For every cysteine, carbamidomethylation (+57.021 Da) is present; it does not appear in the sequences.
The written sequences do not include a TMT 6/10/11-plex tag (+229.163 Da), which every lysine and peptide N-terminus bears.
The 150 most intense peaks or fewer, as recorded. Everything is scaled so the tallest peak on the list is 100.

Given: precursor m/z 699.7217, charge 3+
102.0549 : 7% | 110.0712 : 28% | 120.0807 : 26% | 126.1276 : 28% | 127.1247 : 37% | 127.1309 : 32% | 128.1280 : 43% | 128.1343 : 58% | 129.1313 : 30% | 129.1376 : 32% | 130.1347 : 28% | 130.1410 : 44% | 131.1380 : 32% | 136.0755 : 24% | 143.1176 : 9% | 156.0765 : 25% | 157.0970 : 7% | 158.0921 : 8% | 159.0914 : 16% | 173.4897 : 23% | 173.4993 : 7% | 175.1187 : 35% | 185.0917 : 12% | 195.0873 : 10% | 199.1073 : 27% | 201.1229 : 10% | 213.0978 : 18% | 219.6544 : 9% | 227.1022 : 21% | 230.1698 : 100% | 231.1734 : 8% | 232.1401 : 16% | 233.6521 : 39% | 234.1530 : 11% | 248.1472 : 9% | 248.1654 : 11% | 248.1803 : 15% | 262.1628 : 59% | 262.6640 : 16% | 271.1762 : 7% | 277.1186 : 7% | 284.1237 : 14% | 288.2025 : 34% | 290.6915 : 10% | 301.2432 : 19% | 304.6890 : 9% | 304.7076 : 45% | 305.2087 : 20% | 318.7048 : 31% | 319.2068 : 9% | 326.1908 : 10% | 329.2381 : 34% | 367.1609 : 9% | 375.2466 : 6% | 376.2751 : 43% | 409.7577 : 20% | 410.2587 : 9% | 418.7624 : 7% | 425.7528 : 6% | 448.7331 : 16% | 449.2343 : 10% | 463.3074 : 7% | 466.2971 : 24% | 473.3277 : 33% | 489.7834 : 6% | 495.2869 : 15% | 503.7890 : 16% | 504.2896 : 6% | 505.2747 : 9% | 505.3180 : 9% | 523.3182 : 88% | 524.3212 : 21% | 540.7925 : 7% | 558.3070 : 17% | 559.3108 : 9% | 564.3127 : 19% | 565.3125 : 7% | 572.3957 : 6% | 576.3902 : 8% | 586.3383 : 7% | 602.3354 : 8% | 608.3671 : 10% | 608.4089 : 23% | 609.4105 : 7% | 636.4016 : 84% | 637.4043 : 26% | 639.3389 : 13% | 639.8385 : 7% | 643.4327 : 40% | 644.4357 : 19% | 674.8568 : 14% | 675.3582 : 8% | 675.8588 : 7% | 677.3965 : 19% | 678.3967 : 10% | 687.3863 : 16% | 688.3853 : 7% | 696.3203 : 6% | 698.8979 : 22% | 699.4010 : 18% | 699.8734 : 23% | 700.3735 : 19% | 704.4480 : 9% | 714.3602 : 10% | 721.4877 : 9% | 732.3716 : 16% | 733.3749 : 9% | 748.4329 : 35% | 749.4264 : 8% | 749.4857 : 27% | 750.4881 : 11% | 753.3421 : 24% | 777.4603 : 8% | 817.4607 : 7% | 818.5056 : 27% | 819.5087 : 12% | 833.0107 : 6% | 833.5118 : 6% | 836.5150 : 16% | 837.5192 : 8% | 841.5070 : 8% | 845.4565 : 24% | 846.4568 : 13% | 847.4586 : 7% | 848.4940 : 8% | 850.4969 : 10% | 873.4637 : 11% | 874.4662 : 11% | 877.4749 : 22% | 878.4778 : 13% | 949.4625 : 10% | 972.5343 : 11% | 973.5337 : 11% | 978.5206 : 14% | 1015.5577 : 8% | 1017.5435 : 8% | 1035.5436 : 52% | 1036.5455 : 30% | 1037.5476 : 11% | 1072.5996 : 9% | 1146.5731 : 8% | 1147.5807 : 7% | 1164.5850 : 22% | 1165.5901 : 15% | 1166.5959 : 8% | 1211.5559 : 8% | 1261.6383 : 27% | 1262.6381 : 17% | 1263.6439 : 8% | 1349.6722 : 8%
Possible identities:
* VHGLLSPEGTEALFELR - confident, 99%
Modified residues: only the fixed ones
Molecular formula: C92[13C]4H154N23[15N]O28
Calculated mass: 2096.1469 Da
Error: -1.7 ppm
Intensity explained: 63%
Order not fixed by the main ion series: F14-E15
Annotation: {"102.05": "imm E", "110.07": "imm H", "120.08": "imm F", "126.13": "reporter ion", "127.12": "reporter ion", "127.13": "reporter ion", "128.13": "reporter ion", "128.13": "reporter ion", "129.13": "reporter ion", "129.14": "reporter ion", "130.13": "reporter ion", "130.14": "reporter ion", "131.14": "reporter ion", "157.10": "SP-CO internal", "158.09": "y1-NH3", "175.12": "y1", "185.09": "SP internal", "195.09": "HG internal", "199.11": "PE-CO internal", "201.12": "LS internal", "227.10": "PE internal", "230.17": "tag ion", "231.17": "tag ion iso1", "233.65": "b2^2+", "234.15": "b2^2+ iso1", "262.16": "b3^2+", "262.66": "b3^2+ iso1", "271.18": "y2-NH3", "277.12": "FE internal", "284.12": "PEG internal", "288.20": "y2", "301.24": "a1", "318.70": "b4^2+", "319.21": "b4^2+ iso1", "329.24": "b1", "375.25": "b5^2+", "409.76": "b6-H2O^2+", "410.26": "b6-H2O^2+ iso1", "418.76": "b6^2+", "466.30": "b2", "523.32": "b3", "524.32": "b3 iso1", "564.31": "y4", "565.31": "y4 iso1", "608.41": "a4", "609.41": "a4 iso1", "636.40": "b4", "637.40": "b4 iso1", "677.40": "y5", "678.40": "y5 iso1", "721.49": "a5", "748.43": "y6", "749.49": "b5", "750.49": "b5 iso1", "818.51": "b6-H2O", "819.51": "b6-H2O iso1", "836.52": "b6", "837.52": "b6 iso1", "877.47": "y7", "878.48": "y7 iso1", "978.52": "y8", "1017.54": "y9-H2O", "1035.54": "y9", "1036.55": "y9 iso1", "1037.55": "y9 iso2", "1146.57": "y10-H2O", "1147.58": "y10-H2O iso1", "1164.59": "y10", "1165.59": "y10 iso1", "1166.60": "y10 iso2", "1261.64": "y11", "1262.64": "y11 iso1", "1263.64": "y11 iso2"}
Probable second peptide in the scan: GMYDGPVFDLTTTPK/3 at m/z 700.71, with y1 376.28, y2 473.33, b4 696.32, b5 753.34, b7 949.46, b9 1211.56

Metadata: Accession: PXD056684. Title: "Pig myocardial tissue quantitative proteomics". The sample analysed here came from Sus scrofa domesticus. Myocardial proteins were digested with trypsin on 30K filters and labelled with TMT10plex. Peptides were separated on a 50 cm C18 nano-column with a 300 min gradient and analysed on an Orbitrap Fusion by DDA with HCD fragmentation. Protein digestion was performed with trypsin. The instrument was Orbitrap Fusion, and the fragmentation method was HCD.